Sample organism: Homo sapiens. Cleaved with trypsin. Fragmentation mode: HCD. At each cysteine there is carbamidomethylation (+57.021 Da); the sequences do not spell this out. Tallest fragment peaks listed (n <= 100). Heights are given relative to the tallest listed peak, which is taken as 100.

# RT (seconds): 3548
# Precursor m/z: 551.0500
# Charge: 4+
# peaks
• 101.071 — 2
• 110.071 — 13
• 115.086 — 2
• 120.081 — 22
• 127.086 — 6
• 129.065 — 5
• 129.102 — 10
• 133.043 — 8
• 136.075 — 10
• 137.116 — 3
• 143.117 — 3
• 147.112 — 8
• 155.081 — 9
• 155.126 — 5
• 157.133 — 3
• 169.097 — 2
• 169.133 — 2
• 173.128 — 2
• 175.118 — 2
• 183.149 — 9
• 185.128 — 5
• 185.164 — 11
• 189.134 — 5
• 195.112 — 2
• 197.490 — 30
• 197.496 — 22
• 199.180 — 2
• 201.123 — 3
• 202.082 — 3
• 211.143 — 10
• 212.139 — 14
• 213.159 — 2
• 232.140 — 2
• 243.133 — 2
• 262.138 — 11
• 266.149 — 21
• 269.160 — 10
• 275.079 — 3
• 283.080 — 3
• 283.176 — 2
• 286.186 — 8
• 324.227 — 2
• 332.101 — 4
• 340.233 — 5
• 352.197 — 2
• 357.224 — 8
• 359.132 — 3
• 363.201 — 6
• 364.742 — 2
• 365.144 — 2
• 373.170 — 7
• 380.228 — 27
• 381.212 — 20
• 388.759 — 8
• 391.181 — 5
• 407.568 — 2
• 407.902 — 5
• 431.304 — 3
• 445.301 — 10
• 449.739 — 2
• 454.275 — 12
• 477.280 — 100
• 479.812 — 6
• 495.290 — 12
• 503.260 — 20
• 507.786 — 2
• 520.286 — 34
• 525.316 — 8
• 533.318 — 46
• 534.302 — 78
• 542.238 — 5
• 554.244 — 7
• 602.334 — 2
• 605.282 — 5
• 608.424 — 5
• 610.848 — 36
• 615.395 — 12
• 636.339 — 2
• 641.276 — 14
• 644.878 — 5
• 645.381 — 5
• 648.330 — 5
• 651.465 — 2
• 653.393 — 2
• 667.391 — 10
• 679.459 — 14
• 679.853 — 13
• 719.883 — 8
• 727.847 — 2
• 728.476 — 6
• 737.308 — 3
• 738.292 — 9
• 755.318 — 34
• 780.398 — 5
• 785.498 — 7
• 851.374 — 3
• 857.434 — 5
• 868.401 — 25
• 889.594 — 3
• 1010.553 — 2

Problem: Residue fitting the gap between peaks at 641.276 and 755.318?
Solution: gap=114.042; residue=asparagine (N); residue mass=114.043

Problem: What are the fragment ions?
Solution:
  147.112 y1 +K
  262.138 y2 +D
  391.181 y3 +E
  554.244 y4 +Y
  641.276 y5 +S
  755.318 y6 +N
  868.401 y7 +I
  608.424 b5
  679.459 b6 +A
  340.233 b6++
  388.759 b7++ +P
  889.594 b8 +L
  445.301 b8++
  525.316 b9++ +C
  610.848 b11++ +NG
  407.568 b11+++
  667.391 b12++ +L
  129.102 y1-H2O
  373.170 y3-H2O
  737.308 y6-H2O
  738.292 y6-NH3
  851.374 y7-NH3
  602.334 b11-NH3++
  651.465 a6
  324.227 int(PLL)
  332.101 int(CNG)
  365.144 int(NSY)
  542.238 int(PLCNG)
  133.043 C(cam) immonium
  136.075 Y immonium

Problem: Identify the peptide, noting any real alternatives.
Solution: KRPLLAPLCNGLINSYEDK
How sure: 99%

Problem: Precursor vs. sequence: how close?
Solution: +1.6 ppm, based on a calculated m/z of 551.0491.